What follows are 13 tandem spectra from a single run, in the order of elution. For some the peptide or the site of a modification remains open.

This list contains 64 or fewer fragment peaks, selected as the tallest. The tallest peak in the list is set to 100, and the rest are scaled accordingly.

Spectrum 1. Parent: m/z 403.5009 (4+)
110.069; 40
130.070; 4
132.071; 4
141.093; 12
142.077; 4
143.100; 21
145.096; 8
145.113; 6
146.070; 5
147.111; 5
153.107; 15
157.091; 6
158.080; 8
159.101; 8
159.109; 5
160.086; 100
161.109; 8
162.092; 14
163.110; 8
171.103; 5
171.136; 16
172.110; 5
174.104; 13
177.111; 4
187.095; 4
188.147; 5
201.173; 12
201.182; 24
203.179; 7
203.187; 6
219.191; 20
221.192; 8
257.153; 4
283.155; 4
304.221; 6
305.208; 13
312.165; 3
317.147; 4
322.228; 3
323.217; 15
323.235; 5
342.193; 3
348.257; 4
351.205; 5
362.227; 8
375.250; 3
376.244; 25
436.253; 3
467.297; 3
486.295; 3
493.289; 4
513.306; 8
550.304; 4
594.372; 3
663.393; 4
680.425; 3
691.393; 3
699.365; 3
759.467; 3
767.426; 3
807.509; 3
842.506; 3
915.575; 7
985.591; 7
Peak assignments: no assignments
Leading candidate: no peptide assigned

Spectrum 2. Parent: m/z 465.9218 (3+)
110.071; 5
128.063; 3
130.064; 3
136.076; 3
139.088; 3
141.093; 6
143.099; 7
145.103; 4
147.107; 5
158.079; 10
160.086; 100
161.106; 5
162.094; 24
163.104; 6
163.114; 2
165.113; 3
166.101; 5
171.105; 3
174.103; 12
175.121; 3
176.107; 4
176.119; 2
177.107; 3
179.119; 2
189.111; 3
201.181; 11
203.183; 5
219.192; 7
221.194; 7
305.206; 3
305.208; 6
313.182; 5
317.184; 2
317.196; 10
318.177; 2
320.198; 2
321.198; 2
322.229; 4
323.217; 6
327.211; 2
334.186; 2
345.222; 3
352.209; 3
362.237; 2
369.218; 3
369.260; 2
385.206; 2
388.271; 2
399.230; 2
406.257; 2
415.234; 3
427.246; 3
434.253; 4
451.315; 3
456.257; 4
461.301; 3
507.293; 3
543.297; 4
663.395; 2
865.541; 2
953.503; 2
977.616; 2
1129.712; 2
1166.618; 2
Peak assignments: no assignments
Leading candidate: unidentified

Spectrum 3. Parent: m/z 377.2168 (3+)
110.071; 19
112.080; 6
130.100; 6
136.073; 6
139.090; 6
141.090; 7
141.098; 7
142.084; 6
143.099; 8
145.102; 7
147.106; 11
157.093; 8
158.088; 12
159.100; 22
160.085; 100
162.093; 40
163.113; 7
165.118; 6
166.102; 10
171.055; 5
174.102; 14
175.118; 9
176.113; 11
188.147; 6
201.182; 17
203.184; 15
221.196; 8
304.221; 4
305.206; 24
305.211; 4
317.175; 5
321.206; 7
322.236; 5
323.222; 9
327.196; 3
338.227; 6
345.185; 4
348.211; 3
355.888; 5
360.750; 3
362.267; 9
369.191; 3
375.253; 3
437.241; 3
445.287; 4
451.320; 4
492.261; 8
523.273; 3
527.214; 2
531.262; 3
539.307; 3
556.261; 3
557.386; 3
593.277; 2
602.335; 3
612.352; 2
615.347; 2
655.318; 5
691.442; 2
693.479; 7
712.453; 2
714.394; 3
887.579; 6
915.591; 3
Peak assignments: no assignments
Leading candidate: no confident match

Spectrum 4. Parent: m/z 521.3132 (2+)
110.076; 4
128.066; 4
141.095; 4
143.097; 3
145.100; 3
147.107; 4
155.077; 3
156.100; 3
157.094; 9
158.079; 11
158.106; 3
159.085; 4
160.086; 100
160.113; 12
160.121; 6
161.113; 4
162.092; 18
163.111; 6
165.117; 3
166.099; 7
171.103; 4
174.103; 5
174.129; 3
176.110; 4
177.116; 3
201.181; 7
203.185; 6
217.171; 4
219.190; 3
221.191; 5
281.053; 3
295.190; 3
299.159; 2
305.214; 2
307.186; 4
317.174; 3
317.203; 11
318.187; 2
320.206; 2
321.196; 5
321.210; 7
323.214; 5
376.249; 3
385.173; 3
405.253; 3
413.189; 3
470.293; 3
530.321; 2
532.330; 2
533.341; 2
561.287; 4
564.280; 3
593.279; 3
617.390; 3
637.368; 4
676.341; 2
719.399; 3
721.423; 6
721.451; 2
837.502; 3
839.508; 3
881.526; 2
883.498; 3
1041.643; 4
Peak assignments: no assignments
Leading candidate: unidentified

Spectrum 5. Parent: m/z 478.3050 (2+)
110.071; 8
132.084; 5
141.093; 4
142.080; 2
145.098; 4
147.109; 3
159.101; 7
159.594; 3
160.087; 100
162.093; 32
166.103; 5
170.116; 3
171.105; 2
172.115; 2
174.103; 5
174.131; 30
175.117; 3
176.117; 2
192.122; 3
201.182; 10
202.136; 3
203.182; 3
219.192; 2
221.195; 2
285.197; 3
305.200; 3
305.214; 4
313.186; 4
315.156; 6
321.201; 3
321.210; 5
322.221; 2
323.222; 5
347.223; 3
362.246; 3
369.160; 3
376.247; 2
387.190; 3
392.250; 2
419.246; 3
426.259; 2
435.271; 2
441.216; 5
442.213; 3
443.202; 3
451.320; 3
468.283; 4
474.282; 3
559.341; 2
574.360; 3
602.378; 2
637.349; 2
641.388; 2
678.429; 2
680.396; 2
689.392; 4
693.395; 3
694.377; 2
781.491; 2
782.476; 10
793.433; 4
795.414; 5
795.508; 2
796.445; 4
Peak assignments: no assignments
Leading candidate: unassigned

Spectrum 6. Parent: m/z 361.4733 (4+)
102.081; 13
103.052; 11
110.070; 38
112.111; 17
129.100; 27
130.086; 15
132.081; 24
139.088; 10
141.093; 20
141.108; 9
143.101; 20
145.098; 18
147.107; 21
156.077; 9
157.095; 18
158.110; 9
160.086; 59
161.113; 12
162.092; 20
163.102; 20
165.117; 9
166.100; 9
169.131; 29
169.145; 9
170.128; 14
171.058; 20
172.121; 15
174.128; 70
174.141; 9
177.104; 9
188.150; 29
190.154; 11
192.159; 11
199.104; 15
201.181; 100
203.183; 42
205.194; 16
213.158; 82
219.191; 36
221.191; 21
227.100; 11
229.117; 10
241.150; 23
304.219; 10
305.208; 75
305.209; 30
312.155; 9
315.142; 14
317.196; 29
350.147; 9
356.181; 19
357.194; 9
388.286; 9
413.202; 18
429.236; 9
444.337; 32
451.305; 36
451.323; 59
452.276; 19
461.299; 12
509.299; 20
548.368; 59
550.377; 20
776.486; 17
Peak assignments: no assignments
Leading candidate: no peptide assigned

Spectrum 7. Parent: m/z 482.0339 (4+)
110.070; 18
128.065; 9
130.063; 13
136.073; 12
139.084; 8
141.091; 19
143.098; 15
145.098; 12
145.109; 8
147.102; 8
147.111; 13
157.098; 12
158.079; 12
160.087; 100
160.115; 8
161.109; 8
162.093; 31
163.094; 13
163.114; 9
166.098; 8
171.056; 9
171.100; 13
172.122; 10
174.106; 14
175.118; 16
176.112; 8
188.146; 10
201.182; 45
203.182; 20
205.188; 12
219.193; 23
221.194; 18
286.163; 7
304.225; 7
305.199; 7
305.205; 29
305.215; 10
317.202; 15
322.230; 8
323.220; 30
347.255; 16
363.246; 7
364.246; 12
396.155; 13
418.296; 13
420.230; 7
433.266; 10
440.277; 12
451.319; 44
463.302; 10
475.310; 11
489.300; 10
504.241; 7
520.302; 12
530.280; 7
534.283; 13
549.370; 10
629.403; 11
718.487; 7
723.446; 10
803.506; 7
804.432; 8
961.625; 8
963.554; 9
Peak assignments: no assignments
Leading candidate: no reliable match

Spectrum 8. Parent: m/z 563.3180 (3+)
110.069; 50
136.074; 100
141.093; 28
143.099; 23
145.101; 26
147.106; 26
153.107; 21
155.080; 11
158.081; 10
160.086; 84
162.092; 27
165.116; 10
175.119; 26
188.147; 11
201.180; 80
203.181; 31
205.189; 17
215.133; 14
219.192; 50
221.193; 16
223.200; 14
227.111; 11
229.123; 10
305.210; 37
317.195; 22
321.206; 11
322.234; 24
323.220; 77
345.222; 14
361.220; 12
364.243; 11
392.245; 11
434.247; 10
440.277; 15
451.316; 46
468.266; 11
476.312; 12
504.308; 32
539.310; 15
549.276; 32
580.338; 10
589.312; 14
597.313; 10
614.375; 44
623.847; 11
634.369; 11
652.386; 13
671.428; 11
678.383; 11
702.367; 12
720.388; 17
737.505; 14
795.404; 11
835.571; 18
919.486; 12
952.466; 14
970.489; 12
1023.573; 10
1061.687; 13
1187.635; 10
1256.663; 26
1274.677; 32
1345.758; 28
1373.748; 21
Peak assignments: no assignments
Leading candidate: no confident match

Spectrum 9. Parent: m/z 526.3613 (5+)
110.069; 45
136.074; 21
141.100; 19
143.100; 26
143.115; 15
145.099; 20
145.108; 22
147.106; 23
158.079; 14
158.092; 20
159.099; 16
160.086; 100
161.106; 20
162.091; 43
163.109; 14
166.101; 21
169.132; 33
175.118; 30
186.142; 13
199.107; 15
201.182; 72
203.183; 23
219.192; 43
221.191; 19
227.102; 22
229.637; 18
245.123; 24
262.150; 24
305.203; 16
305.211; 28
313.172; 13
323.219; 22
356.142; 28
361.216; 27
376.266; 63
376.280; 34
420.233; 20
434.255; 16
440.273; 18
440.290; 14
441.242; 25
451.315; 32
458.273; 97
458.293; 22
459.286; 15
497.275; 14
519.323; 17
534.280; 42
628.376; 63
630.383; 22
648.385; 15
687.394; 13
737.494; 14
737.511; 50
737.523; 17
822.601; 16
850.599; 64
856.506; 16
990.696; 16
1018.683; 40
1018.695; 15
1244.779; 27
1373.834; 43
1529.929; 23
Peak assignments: no assignments
Leading candidate: no confident match

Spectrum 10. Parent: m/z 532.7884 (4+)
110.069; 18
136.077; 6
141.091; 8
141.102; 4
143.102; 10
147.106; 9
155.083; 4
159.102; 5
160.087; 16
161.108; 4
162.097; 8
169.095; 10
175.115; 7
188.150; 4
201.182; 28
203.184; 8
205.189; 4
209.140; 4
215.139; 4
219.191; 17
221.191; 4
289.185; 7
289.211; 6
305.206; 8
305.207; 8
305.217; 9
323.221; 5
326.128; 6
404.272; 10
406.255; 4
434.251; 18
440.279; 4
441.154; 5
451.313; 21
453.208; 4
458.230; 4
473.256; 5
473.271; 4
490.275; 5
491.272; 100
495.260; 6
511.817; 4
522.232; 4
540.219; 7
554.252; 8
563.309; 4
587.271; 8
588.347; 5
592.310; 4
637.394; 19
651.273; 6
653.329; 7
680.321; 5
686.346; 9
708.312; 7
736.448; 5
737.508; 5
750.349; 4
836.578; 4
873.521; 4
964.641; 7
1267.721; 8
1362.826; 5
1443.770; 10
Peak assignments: 451.31 = y1 +K(+304.21); 637.39 = y2 +W; 736.45 = y3 +V; 873.52 = y4 +H; 1443.77 = y10; 434.25 = b1 +(+304.21)-E; 491.27 = b2 +G; 473.27 = b2-H2O; 406.26 = a1; 326.13 = GMH internal; 441.15 = DGMH internal; 554.25 = MHVW internal; 110.07 = imm(H)
Leading candidate: (+304.21)-EGPPPAVDGMHVWK(+304.21), strong
Molecular formula: C83[13C]14H150N24[15N]2O25S | Calculated monoisotopic mass: 2127.1397 Da | Mass error: -7.1 ppm

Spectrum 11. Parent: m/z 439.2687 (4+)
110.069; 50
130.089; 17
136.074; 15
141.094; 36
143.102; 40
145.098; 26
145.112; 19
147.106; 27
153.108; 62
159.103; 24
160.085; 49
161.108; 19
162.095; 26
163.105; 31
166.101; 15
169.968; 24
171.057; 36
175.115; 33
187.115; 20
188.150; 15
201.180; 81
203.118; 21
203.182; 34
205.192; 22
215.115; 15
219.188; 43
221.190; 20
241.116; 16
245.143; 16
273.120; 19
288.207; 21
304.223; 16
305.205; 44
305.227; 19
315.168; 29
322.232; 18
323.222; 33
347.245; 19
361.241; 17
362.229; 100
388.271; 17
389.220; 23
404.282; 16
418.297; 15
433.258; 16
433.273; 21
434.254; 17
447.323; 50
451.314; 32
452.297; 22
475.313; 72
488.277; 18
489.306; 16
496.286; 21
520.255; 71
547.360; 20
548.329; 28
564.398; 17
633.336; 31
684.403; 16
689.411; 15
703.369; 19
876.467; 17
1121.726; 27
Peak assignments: 389.22 = y3 +VDR; 520.26 = y4 +M; 633.34 = y5 +I; 362.23 = b1 +(+304.21)-G; 475.31 = b2 +L; 689.41 = b4 +VD; 1121.73 = b5 +K(+304.21); 273.12 = y2-NH3; 447.32 = a2
Leading candidate: (+304.21)-GLVDK(+304.21)IMVDR, moderate

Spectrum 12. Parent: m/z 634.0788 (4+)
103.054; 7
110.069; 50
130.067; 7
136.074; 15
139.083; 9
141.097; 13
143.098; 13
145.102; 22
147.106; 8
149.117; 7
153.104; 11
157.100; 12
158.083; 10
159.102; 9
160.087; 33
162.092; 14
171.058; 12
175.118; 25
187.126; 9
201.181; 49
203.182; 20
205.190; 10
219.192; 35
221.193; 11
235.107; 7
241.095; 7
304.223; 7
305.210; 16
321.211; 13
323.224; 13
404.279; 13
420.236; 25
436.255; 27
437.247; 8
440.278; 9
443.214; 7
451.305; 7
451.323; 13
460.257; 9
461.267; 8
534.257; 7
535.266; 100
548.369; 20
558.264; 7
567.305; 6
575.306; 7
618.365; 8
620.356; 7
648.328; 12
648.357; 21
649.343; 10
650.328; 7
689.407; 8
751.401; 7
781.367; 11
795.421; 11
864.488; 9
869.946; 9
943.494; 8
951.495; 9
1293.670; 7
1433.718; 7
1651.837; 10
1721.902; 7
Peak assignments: 175.12 = y1 +R; 460.26 = y3 +RE; 1651.84 = y11; 869.95 = y12²⁺ +S; 943.49 = y13²⁺ +F; 420.24 = b1 +(+304.21)-D; 535.27 = b2 +D; 648.36 = b3 +I; 795.42 = b4 +F; 558.26 = y4-NH3; 1433.72 = y9-H2O; 620.36 = a3; 305.21 = intact tag
Leading candidate: (+304.21)-DDIFSSLEEEGK(+304.21)DRER, strong
Molecular formula: C93[13C]14H173N29[15N]2O39 | Calculated monoisotopic mass: 2532.2917 Da | Mass error: -2.2 ppm

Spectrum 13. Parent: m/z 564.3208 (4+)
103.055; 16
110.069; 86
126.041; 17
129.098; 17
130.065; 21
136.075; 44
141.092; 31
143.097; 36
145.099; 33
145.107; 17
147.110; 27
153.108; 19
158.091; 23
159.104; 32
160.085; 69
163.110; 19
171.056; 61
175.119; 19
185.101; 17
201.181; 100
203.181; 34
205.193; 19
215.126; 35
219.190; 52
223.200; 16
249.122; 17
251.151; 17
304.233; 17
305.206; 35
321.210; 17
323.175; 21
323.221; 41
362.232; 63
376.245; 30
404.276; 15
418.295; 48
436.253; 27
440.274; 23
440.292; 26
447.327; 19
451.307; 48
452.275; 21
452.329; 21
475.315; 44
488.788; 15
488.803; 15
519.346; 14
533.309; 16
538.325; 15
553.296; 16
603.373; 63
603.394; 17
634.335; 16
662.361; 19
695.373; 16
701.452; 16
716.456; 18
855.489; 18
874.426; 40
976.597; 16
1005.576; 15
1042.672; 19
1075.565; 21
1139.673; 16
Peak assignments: no assignments
Leading candidate: unidentified

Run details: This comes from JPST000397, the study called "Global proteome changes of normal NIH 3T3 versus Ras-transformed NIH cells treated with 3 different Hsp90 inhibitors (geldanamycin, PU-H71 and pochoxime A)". This one is from Mus musculus. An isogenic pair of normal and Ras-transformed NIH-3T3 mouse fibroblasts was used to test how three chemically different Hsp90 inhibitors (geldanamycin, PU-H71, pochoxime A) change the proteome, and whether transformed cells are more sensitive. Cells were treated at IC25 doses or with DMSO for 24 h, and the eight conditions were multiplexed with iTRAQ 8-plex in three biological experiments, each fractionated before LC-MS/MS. The proteins underwent trypsin digestion. Which instrument? TripleTOF 5600.